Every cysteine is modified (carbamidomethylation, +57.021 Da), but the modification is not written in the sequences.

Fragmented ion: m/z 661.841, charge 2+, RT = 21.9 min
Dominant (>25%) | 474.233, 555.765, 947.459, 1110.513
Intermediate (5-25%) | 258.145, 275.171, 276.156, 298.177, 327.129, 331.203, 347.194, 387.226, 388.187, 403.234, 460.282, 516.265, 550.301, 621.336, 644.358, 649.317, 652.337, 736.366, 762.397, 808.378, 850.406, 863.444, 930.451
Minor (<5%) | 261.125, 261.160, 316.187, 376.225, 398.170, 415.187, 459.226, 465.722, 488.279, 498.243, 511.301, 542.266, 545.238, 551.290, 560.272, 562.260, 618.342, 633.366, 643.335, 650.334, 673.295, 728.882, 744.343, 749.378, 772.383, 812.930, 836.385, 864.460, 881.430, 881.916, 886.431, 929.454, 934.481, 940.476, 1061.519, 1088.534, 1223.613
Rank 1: VLYPNDAFQAGK, probability 0.99
PTMs: none
Calculated mass: 1321.6667 Da
Bonds covered: 9 of 11
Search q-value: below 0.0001
Neutral mass: 1321.667 Da
Stretches of unproven order: A10-K12
Annotated peaks: 947.459 -> y(9), 474.233 -> y(9)^2+, 555.765 -> y(10)^2+, 1110.513 -> y(10), 850.406 -> y(8), 550.301 -> y(5), 621.336 -> y(6), 736.366 -> y(7), 275.171 -> y(3), 403.234 -> y(4), 258.145 -> y(3)-17, 327.129 -> int(PND), 465.722 -> y(9)-17^2+, 376.225 -> b(3), 398.170 -> int(PNDA), 673.295 -> int(PNDAFQ), 1223.613 -> y(11), 545.238 -> int(PNDAF), 929.454 -> y(9)-18, 261.125 -> int(YP)

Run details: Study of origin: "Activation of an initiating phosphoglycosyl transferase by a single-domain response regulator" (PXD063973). Sample organism: Myxococcus xanthus DK 1622. Digest: trypsin. Peptides were fragmented with HCD and the spectra were recorded on Orbitrap Exploris 480.